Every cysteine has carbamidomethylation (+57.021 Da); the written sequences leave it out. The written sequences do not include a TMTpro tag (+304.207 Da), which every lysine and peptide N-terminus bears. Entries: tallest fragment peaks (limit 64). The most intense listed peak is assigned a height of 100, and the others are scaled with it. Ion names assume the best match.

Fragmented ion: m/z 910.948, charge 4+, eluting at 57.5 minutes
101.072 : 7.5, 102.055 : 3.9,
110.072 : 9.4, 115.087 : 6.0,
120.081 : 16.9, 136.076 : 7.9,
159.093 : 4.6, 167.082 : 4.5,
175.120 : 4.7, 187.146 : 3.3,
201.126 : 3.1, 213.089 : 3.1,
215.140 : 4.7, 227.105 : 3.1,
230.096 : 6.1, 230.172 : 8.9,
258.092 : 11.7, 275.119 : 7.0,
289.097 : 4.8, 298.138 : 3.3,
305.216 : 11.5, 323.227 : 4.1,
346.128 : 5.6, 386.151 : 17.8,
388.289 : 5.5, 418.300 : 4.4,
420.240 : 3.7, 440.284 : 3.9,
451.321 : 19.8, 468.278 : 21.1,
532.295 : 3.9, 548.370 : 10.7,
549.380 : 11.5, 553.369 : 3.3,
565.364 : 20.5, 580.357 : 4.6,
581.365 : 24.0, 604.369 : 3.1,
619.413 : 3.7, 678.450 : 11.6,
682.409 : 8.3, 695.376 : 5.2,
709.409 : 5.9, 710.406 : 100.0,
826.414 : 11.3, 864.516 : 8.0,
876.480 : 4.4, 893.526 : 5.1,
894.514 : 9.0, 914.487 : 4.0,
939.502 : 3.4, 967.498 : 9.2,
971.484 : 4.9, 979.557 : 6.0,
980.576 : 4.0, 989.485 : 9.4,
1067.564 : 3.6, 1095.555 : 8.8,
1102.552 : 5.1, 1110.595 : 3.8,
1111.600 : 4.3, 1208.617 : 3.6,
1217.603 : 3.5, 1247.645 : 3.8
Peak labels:
451.321 y1 +K
565.364 y2 +N
678.450 y3 +L
979.557 y5 +DW
1110.595 y6 +M
1247.645 y7 +H
468.278 b1 +Y
581.365 b2 +I
710.406 b3 +E
967.498 b5 +PC
1095.555 b6 +Q
440.284 a1
553.369 a2
682.409 a3
187.146 internal LT-28
201.126 internal SL
215.140 internal LT
227.105 internal EP
230.096 internal PC-28
258.092 internal PC
289.097 internal CQ
346.128 internal TED
386.151 internal PCQ
101.072 imm(Q)
102.055 imm(E)
110.072 imm(H)
120.081 imm(F)
136.076 imm(Y)
159.093 imm(W)
305.216 cleaved tag
1111.600 y6 iso1
Top hit: YIEPCQLTEDFGGSLTYDHMDWLNK
Estimated probability: 0.99
Runners-up: none close
PTMs: only the fixed ones
Formula: C151[13C]14H244N34[15N]4O50S2
Calculated monoisotopic mass: 3639.7511 Da
Matched intensity: 67%
Protein: SEC14 domain and spectrin repeat-containing protein 1 (Sestd1, Q80UK0)
Location: 135-159
Observed mass: 3639.763 Da
Order not fixed by the main ion series: P4-C5, L7-D18, D21-W22

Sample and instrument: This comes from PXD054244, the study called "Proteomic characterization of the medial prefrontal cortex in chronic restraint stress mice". The biological material was derived from Mus musculus. Sample details: material: medial prefrontal cortex. Digest: trypsin. Measurements were performed with Orbitrap Fusion Lumos as the instrument.